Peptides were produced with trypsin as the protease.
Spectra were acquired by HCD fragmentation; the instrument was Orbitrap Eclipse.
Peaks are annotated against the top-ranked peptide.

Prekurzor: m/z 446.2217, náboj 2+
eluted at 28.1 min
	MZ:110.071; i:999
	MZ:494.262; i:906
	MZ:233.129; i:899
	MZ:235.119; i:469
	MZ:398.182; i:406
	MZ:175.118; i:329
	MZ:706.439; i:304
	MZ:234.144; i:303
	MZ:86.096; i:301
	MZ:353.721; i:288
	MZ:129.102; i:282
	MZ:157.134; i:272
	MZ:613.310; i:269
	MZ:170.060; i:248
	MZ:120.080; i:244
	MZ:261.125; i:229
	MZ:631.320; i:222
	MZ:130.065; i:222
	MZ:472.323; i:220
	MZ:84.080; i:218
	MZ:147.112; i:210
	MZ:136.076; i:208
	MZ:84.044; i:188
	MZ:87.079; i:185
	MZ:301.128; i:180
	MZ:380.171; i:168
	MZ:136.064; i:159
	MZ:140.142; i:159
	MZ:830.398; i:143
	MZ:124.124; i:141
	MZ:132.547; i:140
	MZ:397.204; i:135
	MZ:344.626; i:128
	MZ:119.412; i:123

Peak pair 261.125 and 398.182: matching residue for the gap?
The gap equals 137.057 and corresponds to histidine (H), which has a residue mass of 137.059.

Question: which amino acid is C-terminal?
The residue is lysine (K).

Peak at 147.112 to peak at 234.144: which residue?
The distance between the peaks is 87.032, which fits the residue mass of serine (S), 87.032.

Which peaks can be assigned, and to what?
y1+ 147.11
y2+ 234.14
y3+ 397.20
y4+ 494.26
y5+ 631.32
b2+ 261.13
b3+ 398.18
y1-H2O+ 129.10
y5-H2O+ 613.31
b3-H2O+ 380.17
a2+ 233.13
internal HP 235.12
internal YH 301.13
Imm-K-NH3 84.08
Imm-H 110.07
Imm-Y 136.08

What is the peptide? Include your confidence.
PYHPYSK
Assignment confidence: very high

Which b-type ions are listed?
b2 and b3.

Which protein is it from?
RING-type E3 ubiquitin transferase (AT9943_LOCUS12894, A0A7G2ERR4), residues 134 to 140; number of other genes with the same peptide: 1.

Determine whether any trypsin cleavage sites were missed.
No.